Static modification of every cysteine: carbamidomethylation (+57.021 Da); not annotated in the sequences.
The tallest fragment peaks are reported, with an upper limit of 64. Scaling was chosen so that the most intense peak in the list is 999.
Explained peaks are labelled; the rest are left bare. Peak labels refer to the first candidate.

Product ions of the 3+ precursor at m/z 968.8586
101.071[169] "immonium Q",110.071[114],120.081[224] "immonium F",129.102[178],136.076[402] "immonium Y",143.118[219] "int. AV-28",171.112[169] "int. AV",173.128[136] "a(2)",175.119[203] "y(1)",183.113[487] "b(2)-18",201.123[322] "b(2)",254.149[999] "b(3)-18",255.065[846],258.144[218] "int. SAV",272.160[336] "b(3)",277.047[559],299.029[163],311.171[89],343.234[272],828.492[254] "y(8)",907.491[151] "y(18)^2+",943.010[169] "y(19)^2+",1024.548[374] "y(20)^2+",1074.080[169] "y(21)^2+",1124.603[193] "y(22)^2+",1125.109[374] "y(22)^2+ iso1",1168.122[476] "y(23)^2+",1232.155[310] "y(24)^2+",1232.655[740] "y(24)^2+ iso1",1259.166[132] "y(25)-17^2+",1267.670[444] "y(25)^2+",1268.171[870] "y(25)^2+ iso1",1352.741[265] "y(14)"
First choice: LSAVAQSTVYAFSARPLAGGEPVSLGSLR
Conf.: highly likely
Monoisotopic mass: 2903.5505 Da
Mass error: +1.2 ppm
Intensity explained: 80%
Bonds covered: 13 of 28
Protein match: Glutathione peroxidase 1 (Gpx1, P04041)
Protein positions: 6-34
Taxon: Rattus norvegicus
Observed mass: 2903.554 Da
Order not fixed by the main ion series: L1-S2, F12-R15, P16-E21, P22-L28

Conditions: The sample material stems from Rattus norvegicus. Experimental condition: method: nanoLC-MS/MS, data-dependent acquisition, label-free. Proteins were digested with trypsin.